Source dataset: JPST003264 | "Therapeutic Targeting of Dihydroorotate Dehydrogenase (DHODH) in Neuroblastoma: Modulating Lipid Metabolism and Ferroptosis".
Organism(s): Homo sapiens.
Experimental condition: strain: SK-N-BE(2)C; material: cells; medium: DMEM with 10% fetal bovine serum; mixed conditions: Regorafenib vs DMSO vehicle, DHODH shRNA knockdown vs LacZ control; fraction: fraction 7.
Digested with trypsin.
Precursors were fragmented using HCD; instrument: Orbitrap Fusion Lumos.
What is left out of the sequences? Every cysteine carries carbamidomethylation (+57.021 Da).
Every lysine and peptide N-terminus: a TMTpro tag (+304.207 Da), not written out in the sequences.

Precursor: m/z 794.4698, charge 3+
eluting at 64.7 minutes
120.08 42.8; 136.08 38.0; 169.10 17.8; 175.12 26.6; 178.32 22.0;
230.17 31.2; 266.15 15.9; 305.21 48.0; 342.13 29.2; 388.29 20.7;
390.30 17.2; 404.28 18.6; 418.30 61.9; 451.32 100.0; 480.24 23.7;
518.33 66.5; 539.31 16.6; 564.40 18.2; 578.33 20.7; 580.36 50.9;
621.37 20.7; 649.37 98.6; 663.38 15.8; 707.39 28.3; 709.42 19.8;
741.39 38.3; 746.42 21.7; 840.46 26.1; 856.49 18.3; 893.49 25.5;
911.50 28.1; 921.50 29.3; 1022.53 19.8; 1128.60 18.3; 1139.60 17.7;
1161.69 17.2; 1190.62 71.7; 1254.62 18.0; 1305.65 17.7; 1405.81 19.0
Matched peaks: y1 = 175.12, y8 = 1161.69, y10 = 1405.81, b1 = 418.30, b3 = 663.38, a1 = 390.30, cleaved tag = 305.21
Putative peptide: IMNLTVMLDTALGKPR
Confidence: high, 90%
Next best: none
Molecular formula: C93[13C]14H187N23[15N]4O28S2; Calculated monoisotopic mass: 2380.3831 Da; Share of listed intensity explained: 16%; Cleavages seen: 5 of 15; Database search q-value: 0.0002; Species: Homo sapiens; Neutral mass: 2380.388 Da; Order not shown by the fragments: M2-N3, L4-V6, M7-L8, D9-P15